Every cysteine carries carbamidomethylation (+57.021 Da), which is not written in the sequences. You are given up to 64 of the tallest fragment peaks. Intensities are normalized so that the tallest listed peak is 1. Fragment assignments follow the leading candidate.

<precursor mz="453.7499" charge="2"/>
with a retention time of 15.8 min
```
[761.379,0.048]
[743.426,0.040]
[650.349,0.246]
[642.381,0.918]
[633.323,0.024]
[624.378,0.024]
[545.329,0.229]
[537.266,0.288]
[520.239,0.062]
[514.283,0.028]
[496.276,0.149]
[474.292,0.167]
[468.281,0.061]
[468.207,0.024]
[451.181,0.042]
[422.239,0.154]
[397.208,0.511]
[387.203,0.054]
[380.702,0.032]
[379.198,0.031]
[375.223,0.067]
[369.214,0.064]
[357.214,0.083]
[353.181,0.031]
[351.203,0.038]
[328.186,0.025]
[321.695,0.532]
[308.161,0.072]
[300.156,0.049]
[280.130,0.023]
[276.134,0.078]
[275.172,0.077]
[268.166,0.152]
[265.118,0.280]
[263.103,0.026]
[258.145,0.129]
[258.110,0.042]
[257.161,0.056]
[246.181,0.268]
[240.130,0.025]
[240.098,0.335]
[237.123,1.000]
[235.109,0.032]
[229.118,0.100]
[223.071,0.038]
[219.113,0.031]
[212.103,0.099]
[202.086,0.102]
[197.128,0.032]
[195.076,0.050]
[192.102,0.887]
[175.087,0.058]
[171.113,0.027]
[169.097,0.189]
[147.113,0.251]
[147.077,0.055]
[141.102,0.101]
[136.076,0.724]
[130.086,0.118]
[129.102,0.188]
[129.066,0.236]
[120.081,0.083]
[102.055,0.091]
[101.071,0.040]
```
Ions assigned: y1 147.113, y2 246.181, y3 375.223, y4 474.292, y5 545.329, y6 642.381, y6++ 321.695, y7 743.426, b2 265.118, y1-H2O 129.102, y1-NH3 130.086, y3-H2O 357.214, a2 237.123, PA-CO internal 141.102, PA internal 169.097, AV internal 171.113, VE internal 229.118, PAV internal 268.166, AVE internal 300.156, VEV internal 328.186, TPAV internal 369.214, PAVE internal 397.208, PAVEV internal 496.276, imm(E) 102.055, imm(Y) 136.076
Call: YTPAVEVK
Conf.: 99%
Not ruled out: -
Monoisotopic mass: 905.4858 Da
Mass error: -0.6 ppm
Intensity explained: 63%
Bonds covered: 7 of 7

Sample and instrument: Organism of origin: Xenopus laevis. Recorded for this sample: material: egg extract replicating chromatin; fraction: band 07. Protease used: trypsin. Spectra were acquired on Orbitrap Fusion Lumos.